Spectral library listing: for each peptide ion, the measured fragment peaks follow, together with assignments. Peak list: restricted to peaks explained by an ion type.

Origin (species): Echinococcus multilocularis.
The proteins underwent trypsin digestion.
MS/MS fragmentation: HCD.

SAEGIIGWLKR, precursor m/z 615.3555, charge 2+
(86.097, 999) "immonium L/I"
(102.056, 149) "immonium E"
(131.082, 192) "a2"
(158.092, 54) "y1-NH3"
(159.077, 245) "b2"
(159.092, 53) "immonium W"
(175.119, 372) "y1"
(327.129, 49) "b4-H2O"
(345.140, 121) "b4"
(659.399, 296) "y5"
(772.491, 300) "y6"
(942.592, 135) "y8"
(1071.632, 53) "y9"
Assignment confidence: secure, 99%